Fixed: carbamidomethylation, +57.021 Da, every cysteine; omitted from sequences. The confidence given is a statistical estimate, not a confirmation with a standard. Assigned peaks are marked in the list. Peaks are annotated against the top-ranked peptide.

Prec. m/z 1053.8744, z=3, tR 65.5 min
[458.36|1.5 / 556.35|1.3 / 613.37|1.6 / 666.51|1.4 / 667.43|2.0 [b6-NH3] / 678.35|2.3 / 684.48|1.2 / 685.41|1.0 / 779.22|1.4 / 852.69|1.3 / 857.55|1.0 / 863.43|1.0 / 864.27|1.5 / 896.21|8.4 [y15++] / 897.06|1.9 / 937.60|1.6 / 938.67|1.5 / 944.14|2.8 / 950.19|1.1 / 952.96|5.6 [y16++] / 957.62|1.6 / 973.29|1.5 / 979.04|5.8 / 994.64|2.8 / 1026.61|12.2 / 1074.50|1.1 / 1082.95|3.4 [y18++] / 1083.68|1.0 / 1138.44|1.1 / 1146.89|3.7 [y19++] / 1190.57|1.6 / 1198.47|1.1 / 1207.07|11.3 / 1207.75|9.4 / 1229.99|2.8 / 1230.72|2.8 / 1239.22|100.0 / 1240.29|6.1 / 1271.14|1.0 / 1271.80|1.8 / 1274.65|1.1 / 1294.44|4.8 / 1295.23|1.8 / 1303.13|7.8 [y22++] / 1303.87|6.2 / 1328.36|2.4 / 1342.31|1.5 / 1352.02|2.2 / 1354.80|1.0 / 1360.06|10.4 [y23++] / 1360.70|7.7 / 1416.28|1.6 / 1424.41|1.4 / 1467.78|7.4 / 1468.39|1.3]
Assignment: LLSQNQPSQIFLSM[+15.9949]SDNFRPVQPLNNR, probability 99%
Formula: C137H219N41O43S
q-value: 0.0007
Measured neutral mass: 3158.601 Da
Order not shown by the fragments: L1-Q4, Q6-S8, I10-F11, S13-R27

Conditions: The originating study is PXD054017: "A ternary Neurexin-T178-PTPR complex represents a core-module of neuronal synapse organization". Species in the dataset: Mus musculus and Rattus norvegicus. Sample details: material: brain membrane fraction; treatment: affinity purification with anti-NRX1-3; method: Orbitrap Elite, CID top10. The protease used was trypsin. The experiment used CID for fragmentation. MS2 resolution: low (0.5 m/z tolerance).